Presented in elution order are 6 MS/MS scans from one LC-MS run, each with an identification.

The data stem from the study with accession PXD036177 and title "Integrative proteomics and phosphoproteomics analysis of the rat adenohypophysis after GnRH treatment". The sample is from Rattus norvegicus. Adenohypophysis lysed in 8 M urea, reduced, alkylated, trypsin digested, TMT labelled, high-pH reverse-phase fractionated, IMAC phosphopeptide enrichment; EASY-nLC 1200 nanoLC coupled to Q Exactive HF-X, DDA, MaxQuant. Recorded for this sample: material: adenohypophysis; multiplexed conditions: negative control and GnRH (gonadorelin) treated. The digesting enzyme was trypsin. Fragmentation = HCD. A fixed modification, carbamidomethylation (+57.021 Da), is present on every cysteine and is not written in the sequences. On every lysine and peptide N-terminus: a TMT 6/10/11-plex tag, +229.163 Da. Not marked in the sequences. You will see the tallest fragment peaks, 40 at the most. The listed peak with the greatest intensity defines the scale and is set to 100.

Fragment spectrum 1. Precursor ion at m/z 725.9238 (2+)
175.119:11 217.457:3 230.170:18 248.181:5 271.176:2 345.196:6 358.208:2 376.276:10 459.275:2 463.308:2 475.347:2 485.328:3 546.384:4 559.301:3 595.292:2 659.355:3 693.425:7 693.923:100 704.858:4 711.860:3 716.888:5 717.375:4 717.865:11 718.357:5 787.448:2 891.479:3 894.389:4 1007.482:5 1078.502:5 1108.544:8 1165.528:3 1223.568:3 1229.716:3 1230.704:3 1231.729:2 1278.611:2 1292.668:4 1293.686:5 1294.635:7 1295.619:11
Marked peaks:
mz,ion
376.276,y1
475.347,y2
546.384,y3
459.275,b3
659.355,b5
693.923,precursor-64^2
230.170,intact tag
Candidate: GTAAEM[Oxidation]VAVK - fairly confident, 90%
Intensity explained: 48%
Order not shown by the fragments: G1-A3, A4-E5, M6-V7

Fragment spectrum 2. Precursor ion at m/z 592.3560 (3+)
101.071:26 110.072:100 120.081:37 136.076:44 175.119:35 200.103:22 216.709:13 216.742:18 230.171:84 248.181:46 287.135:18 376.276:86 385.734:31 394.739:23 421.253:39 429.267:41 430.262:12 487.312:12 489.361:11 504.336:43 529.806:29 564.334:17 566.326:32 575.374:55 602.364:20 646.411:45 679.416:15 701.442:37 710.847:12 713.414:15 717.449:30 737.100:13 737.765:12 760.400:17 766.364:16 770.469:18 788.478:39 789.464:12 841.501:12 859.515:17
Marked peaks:
mz,ion
376.276,y1
504.336,y2
575.374,y3
646.411,y4
717.449,y5
602.364,b4
701.442,b5
788.478,b6
859.515,b7
487.312,y2-17
770.469,b6-18
841.501,b7-18
287.135,int SAQ
101.071,immonium Q
230.171,intact tag
Candidate: ALSTVSAQAAAAQK - fairly confident, 95%
Intensity explained: 45%
Order not shown by the fragments: A1-T4, Q8-A9

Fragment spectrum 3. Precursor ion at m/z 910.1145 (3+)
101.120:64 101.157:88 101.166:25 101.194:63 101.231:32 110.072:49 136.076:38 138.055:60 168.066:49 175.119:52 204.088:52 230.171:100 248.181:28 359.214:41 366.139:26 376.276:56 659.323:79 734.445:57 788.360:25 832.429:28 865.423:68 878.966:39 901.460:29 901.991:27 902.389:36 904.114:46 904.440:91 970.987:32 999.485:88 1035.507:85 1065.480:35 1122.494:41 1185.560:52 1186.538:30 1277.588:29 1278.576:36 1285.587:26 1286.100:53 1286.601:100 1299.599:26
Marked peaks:
mz,ion
175.119,y1
999.485,y8
832.429,y15^2
970.987,y17^2
1035.507,y18^2
1185.560,y21^2
359.214,b1
659.323,b4
788.360,b5
1065.480,b7
1122.494,b8
865.423,b14^2
904.114,precursor-18^3
904.440,precursor-17^3
136.076,immonium Y
230.171,intact tag
Candidate: EANDENYGPGPSLRPPNVACWR - fairly confident, 90%
Intensity explained: 46%
Order not shown by the fragments: A2-D4, N6-Y7, P9-R14, P15-W21

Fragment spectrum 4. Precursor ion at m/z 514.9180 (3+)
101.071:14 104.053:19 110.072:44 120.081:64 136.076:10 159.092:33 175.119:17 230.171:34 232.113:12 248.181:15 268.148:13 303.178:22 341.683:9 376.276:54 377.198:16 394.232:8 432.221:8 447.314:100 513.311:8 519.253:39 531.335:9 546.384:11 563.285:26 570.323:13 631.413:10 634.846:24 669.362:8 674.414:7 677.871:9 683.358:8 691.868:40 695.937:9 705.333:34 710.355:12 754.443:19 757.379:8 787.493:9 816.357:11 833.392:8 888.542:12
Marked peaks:
mz,ion
175.119,y1
303.178,y2
432.221,y3
519.253,y4
705.333,y5
833.392,y6
563.285,b2
710.355,b3
816.357,y6-17
101.071,immonium Q
104.053,immonium M
120.081,immonium F
159.092,immonium W
230.171,intact tag
Candidate: M[Oxidation]WFQWSEQR - confident, 99%
Intensity explained: 41%
Order not shown by the fragments: M1-W2

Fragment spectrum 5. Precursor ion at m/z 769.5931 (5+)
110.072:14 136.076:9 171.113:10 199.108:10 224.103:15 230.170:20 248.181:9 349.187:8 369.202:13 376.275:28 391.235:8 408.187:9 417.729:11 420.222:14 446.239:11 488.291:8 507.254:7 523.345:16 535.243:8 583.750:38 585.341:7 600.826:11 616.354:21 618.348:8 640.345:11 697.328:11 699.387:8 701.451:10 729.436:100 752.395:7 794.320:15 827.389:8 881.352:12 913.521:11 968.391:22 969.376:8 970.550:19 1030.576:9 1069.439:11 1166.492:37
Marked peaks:
mz,ion
420.222,y4
535.243,y5
794.320,y8
881.352,y9
968.391,y10
1069.439,y11
1166.492,y12
583.750,y12^2
827.389,y17^2
616.354,b4
729.436,b5
913.521,b7
970.550,b8
171.113,int GL
199.108,int PT
349.187,int GPPP
391.235,int PPPV
446.239,int PPPPG
585.341,int PPPPPV
230.170,intact tag
Candidate: ELSGLPSGPSVGSGPPPPPPGPPPPPVPTSSGSDDSASR - fairly confident, 90%
Intensity explained: 64%
Order not shown by the fragments: E1-G4, P6-S7, P9-P22, P23-V27, G32-D34, S36-R39

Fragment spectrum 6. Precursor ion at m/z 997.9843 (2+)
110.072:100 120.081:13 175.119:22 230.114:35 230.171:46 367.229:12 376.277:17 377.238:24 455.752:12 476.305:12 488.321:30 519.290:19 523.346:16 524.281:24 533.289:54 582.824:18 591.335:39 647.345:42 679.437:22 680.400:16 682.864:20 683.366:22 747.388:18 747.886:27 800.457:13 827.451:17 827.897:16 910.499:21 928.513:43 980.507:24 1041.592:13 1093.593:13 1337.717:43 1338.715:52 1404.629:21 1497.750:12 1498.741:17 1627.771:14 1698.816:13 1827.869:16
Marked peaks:
mz,ion
175.119,y1
1404.629,y12
377.238,b1
476.305,b2
591.335,b3
120.081,immonium F
230.171,intact tag
Candidate: FVDGGMFATELEYMR - fairly confident, 90%
Intensity explained: 18%
Order not shown by the fragments: G4-M14
Likely interfering peptide: HLAEFTHVEAECPFLTFEDLLSR (3+, m/z 997.51): y4 488.321, b6 928.513, y8 980.507, y9 1093.593, y11 1337.717, y12 1497.750